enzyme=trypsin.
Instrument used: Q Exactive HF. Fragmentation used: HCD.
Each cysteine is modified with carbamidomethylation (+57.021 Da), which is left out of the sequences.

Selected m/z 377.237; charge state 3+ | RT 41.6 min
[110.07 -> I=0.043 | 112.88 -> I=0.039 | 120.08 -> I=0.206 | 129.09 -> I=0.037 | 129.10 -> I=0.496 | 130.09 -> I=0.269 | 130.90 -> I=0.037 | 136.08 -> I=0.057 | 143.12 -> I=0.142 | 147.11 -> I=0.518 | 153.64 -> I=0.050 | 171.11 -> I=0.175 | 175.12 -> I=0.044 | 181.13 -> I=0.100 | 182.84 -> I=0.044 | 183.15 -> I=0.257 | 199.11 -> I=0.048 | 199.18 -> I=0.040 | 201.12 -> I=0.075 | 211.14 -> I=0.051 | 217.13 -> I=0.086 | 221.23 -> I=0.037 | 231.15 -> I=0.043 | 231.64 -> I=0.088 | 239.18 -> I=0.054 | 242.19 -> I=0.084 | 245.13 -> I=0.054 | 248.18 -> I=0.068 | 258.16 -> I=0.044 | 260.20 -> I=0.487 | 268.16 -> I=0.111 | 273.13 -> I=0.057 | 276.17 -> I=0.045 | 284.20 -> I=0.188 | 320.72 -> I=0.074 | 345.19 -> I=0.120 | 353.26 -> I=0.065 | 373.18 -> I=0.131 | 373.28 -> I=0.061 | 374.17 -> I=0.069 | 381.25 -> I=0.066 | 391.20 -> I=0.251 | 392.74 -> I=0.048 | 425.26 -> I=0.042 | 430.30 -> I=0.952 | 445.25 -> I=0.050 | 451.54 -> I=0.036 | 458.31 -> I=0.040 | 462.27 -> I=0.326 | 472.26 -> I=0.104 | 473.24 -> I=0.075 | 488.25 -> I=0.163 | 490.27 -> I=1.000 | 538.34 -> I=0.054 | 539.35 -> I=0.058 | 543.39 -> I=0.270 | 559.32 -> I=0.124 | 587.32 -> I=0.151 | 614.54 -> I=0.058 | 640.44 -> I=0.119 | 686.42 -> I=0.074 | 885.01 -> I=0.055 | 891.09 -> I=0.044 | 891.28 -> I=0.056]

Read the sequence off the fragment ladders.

Neutral precursor mass: 1128.689 Da, from m/z 377.237 at charge 3+.

y ladder (C-terminus first), start = water + proton (19.018):
y1 147.11: +128.09 = K
y2 260.20: +113.09 = L/I
y3 373.28: +113.08 = L/I
y4 430.30: +57.02 = G
y5 543.39: +113.09 = L/I
y6 640.44: +97.05 = P
The gap from the last y ion to the whole peptide (MH+) is 489.26, which corresponds to an unassigned stretch

b series from the N-terminal end, starting value H+ (1.007):
b2 276.17: +275.16 = a gap consistent with F + K
b3 391.20: +115.03 = a mass that would fit D
b4 490.27: +99.07 = V
b5 587.32: +97.05 = P

Combined: (275.16 Da)(115.03 Da)VPLGLLK. These steps give only the mass of each gap. I and L are not distinguished.

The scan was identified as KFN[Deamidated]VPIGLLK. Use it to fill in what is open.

KF weighs 275.163, for the gap of 275.16.
N[Deamidated] weighs 115.027, for the gap of 115.03.
Peptide mass: 1128.691 Da (calculated).

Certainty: confident, 99%
Peak labels:
120.08	imm F
129.10	y1-H2O+
130.09	y1-NH3+
143.12	internal IG-CO
147.11	y1+
171.11	internal IG
183.15	internal PI-CO
211.14	internal PI
242.19	y2-H2O+
248.18	a2+
258.16	b2-H2O+
260.20	y2+
268.16	internal PIG
276.17	b2+
284.20	internal IGL
320.72	y6++
373.28	y3+
374.17	b3-NH3+
381.25	internal PIGL
391.20	b3+
430.30	y4+
462.27	a4+
472.26	b4-H2O+
473.24	b4-NH3+
490.27	b4+
543.39	y5+
559.32	a5+
587.32	b5+
640.44	y6+